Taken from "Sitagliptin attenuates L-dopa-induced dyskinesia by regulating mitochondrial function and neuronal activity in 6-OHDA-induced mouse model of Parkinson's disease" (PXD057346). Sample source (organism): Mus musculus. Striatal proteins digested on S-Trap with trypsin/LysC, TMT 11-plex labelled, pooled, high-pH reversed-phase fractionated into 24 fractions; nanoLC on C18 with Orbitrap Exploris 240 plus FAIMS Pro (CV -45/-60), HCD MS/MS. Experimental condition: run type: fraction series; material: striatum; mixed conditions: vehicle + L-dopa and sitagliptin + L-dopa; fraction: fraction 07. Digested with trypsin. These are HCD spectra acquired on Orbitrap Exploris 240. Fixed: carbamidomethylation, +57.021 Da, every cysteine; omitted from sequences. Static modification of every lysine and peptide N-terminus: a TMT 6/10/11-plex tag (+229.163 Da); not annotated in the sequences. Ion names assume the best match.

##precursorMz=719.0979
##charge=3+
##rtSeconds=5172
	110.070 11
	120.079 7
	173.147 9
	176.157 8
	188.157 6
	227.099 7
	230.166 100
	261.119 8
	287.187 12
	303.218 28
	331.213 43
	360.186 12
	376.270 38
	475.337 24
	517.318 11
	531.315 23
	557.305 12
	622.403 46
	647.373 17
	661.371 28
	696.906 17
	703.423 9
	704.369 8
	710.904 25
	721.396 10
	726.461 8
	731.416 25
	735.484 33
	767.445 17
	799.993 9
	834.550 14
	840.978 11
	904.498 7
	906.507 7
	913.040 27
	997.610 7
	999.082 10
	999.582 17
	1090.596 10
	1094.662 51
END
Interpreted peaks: 376.27 y1+, 475.34 y2+, 622.40 y3+, 735.48 y4+, 834.55 y5+, 997.61 y6+, 1094.66 y7+, 726.46 y8++, 799.99 y9++, 913.04 y11++, 331.21 b1+, 557.31 b3+, 704.37 b4+, 531.32 b5++, 661.37 b7++, 710.90 b8++, 767.45 b9++, 840.98 b10++, 303.22 a1+, 227.10 int. PE, 261.12 int. PY, 360.19 int. PYV, 731.42 int. PEFK, 120.08 immonium F, 230.17 whole tag
Candidate: TPEFKPYVIFVK (99%)
Formula: C98[13C]12H170N17[15N]3O23 | Monoisotopic mass: 2154.3061 Da | Intensity explained: 79% | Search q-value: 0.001 | From protein: MAGUK p55 subfamily member 3 (Mpp3, O88910) | Position in protein: 493-504 | Species: Mus musculus | Observed mass: 2154.272 Da